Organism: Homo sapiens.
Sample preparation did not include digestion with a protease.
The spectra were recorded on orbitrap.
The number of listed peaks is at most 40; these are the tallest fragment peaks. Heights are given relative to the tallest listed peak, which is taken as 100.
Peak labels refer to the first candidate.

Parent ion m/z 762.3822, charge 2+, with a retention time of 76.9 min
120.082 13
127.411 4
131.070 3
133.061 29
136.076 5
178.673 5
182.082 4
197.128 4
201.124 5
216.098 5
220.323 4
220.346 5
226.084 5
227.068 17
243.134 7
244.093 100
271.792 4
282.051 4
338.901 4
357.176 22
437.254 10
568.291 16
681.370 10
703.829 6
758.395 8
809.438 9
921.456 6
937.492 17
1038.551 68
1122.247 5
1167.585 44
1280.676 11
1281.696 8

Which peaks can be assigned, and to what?
182.082 y1 +Y, 437.254 y3 +RV, 568.291 y4 +M, 681.370 y5 +L, 809.438 y6 +Q, 937.492 y7 +Q, 1038.551 y8 +T, 1167.585 y9 +E, 1280.676 y10 +I, 244.093 b2 +DQ, 357.176 b3 +I, 226.084 b2-H2O, 227.068 b2-NH3, 216.098 a2, 243.134 int(IE), 136.076 immonium Y

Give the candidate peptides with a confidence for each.
DQIETQQLMRVY
Confidence: 99%
Competing matches: none found

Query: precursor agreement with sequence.
A theoretical m/z of 762.3798 puts the error at +3.2 ppm.

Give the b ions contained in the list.
b2 and b3.

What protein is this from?
EH domain-containing protein 3 (EHD3, Q9NZN3), residues 222 to 233; it is shared, with other genes numbering 1.